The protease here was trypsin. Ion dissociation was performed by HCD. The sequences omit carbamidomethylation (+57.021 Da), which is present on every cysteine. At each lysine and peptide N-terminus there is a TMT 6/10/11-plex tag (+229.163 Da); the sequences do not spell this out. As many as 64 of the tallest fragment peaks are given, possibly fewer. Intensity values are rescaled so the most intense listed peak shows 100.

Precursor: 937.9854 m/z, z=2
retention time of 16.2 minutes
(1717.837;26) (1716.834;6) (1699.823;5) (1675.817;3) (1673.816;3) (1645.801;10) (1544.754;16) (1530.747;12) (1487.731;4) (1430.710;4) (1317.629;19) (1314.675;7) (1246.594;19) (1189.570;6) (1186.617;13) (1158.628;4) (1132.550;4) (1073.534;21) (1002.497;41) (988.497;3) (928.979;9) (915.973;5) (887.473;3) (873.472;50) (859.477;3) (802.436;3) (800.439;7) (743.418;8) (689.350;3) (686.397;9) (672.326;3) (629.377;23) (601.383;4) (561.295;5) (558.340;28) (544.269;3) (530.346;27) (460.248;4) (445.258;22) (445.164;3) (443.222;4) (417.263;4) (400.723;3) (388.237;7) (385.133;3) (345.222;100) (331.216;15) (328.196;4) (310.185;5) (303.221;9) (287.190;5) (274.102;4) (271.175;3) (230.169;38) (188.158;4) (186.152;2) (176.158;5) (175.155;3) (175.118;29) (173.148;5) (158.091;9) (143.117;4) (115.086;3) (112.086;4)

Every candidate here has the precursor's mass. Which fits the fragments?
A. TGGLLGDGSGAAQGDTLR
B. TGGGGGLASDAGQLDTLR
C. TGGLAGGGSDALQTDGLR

Candidate C.

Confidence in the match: almost certain
Peak annotations:
m/z 112.086: immonium R-NH3
m/z 158.091: y1-NH3
m/z 175.118: y1
m/z 230.169: tag ion
m/z 271.175: y2-NH3
m/z 274.102: internal-SDA
m/z 303.221: a1
m/z 328.196: y3-NH3
m/z 331.216: b1
m/z 345.222: y3
m/z 388.237: b2
m/z 417.263: a3
m/z 443.222: y4-NH3
m/z 445.258: b3
m/z 460.248: y4
m/z 530.346: a4
m/z 544.269: y5-NH3
m/z 558.340: b4
m/z 561.295: y5
m/z 601.383: a5
m/z 629.377: b5
m/z 672.326: y6-NH3
m/z 686.397: b6
m/z 689.350: y6
m/z 743.418: b7
m/z 800.439: b8
m/z 802.436: y7
m/z 859.477: a9
m/z 873.472: y8
m/z 887.473: b9
m/z 928.979: precursor-H2O^2+
m/z 988.497: y9
m/z 1002.497: b10
m/z 1073.534: b11
m/z 1132.550: y11
m/z 1158.628: a12
m/z 1186.617: b12
m/z 1189.570: y12
m/z 1246.594: y13
m/z 1314.675: b13
m/z 1317.629: y14
m/z 1430.710: y15
m/z 1487.731: y16
m/z 1530.747: b15
m/z 1544.754: y17